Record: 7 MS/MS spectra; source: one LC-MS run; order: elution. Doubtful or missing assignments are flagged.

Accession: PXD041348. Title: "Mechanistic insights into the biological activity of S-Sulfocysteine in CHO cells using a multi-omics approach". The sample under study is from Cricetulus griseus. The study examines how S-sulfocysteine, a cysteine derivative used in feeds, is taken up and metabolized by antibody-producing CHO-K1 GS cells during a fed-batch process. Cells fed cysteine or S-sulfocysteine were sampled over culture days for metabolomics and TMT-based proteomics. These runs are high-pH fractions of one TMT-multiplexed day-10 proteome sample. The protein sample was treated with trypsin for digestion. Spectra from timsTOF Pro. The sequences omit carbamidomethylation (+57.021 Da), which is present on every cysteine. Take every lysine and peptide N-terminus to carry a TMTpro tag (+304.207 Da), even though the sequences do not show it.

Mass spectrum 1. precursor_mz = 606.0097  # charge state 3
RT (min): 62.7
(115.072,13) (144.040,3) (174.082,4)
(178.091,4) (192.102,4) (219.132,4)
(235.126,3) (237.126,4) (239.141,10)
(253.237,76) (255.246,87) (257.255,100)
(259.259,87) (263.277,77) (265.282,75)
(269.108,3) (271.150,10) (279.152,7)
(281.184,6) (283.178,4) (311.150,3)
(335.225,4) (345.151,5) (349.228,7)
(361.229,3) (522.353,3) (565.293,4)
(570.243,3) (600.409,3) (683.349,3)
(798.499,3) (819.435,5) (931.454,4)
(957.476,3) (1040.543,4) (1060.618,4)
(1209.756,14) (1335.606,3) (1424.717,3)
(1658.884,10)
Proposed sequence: GGREDQALYAK - fairly confident
Monoisotopic mass: 1815.0136 Da
Matched intensity: 2%
Bonds covered: 4 of 10
Protein's organism: Cricetulus griseus
Peak identities:
y2 522.353
b10++ 683.349
y4 798.499
b5 819.435

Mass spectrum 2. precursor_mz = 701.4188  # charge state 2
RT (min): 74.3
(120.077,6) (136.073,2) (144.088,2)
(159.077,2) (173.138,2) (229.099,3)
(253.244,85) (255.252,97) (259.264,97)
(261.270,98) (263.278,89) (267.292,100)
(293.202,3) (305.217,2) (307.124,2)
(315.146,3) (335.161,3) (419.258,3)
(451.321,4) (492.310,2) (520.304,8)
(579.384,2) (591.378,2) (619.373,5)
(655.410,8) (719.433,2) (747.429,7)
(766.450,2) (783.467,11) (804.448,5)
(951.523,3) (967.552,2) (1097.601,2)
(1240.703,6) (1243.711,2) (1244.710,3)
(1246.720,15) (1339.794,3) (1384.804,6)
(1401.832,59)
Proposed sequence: NTVQGFK - fairly confident
Monoisotopic mass: 1400.8273 Da
Matched intensity: 16%
Bonds covered: 6 of 6
Peak identities:
intact tag 305.217
b1 419.258
y1 451.321
a2 492.310
b2 520.304
a3 591.378
b3 619.373
y3 655.410
a4 719.433
b4 747.429
y4-NH3 766.450
y4 783.467
b5 804.448
b6 951.523
prec 1401.832

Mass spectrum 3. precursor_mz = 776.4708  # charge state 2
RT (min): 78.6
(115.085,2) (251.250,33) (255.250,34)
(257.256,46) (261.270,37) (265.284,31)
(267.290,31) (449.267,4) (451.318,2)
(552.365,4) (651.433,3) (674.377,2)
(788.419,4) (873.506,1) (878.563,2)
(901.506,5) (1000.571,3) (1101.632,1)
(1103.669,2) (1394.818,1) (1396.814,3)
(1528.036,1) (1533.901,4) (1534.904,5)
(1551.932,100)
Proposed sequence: GSPQNLVTK - fairly confident
Monoisotopic mass: 1550.9277 Da
Matched intensity: 37%
Bonds covered: 6 of 8
Peak identities:
b2 449.267
y1 451.318
y2 552.365
y3 651.433
b4 674.377
b5 788.419
a6 873.506
y5 878.563
b6 901.506
b7 1000.571
y7 1103.669
prec 1551.932

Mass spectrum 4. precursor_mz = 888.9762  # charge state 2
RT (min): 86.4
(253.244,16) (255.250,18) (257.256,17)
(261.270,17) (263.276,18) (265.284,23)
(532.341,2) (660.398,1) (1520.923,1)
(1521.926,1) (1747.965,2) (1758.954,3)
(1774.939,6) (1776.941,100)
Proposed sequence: GAVQSTMDMTK - tentative
Peak identities:
b3 532.341
b4 660.398
prec 1776.941

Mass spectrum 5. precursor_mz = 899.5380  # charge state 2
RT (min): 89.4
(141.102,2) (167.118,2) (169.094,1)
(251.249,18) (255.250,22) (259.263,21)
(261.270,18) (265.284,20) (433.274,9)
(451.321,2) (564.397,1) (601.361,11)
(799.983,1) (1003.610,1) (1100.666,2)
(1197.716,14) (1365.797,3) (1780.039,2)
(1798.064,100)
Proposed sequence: QPAPPPEAAALK - confident
Monoisotopic mass: 1797.0646 Da
Matched intensity: 57%
Bonds covered: 6 of 11
Protein's organism: Cricetulus griseus
Peak identities:
b1 433.274
y1 451.321
y2 564.397
b3 601.361
y7 1003.610
y8 1100.666
y9 1197.716
y11 1365.797
prec 1798.064

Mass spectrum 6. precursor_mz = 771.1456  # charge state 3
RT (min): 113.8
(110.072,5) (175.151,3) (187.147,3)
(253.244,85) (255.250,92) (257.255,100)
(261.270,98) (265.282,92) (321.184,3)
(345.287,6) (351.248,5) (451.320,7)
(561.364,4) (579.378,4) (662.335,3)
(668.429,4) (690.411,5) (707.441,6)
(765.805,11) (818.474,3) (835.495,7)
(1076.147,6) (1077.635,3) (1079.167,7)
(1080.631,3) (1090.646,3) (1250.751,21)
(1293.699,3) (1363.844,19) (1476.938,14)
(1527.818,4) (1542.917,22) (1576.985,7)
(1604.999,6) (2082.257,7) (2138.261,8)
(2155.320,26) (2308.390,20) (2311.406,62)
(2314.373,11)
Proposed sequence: LKAEAELLQQQK - fairly confident
Monoisotopic mass: 2310.4093 Da
Matched intensity: 21%
Bonds covered: 7 of 11
Peak identities:
y1 451.320
b5++ 561.364
y2 579.378
y3-NH3 690.411
y3 707.441
y4-NH3 818.474
y4 835.495
b6 1250.751
b7 1363.844
b8 1476.938
a9 1576.985
b9 1604.999
prec 2311.406

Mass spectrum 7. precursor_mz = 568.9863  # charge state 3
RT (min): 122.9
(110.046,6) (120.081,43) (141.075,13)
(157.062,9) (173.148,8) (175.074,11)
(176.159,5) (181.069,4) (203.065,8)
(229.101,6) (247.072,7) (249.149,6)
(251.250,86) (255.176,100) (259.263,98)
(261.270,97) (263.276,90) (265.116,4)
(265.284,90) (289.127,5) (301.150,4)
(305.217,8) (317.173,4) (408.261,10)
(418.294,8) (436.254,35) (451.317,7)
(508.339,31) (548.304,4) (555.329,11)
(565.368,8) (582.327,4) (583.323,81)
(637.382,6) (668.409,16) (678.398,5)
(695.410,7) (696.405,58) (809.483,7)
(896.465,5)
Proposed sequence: MFILSDGEGK - confident
Monoisotopic mass: 1703.9413 Da
Matched intensity: 31%
Bonds covered: 7 of 9
Protein's organism: Cricetulus griseus
Peak identities:
F immonium 120.081
a1 408.261
b1 436.254
y1 451.317
y2 508.339
a2 555.329
b2 583.323
y3 637.382
a3 668.409
b3-H2O 678.398
b3 696.405
b4 809.483
y6 896.465